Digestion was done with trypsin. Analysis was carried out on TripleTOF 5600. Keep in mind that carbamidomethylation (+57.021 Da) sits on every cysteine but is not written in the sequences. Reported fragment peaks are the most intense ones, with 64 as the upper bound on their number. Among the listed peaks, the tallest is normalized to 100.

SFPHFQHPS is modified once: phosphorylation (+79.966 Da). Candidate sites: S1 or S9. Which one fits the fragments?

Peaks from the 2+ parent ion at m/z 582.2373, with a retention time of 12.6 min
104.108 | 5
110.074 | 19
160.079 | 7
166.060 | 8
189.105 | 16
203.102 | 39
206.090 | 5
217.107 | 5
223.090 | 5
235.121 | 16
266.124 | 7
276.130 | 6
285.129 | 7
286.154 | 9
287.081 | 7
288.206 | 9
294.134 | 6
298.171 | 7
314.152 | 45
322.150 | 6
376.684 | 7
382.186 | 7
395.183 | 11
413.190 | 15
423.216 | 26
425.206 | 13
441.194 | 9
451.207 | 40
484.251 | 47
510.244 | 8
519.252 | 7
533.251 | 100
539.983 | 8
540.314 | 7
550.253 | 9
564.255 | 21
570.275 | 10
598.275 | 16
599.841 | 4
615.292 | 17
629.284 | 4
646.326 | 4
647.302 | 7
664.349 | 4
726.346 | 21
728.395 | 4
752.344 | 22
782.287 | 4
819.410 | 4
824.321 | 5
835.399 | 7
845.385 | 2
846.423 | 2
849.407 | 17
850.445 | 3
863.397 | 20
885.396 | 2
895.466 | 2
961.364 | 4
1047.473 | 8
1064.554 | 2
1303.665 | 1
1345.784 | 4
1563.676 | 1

Checked against y2 at 203.102, y6 at 752.344 and y7 at 849.407: S1 fits, no fit for S9. The site is S1: S(ph)FPHFQHPS.

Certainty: high, 99%
Fragment assignments:
110.074 H immonium
203.102 y2
235.121 internal-PH
287.081 a2
314.152 b3-H3PO4
322.150 y3-H2O
376.684 y6(2+)
382.186 internal-FPH
425.206 y7(2+)
451.207 b4-H3PO4
533.251 parent-H3PO4(2+)
550.253 internal-HFQH
598.275 b5-H3PO4
615.292 y5
726.346 b6-H3PO4
752.344 y6
824.321 b6
849.407 y7
863.397 b7-H3PO4
961.364 b7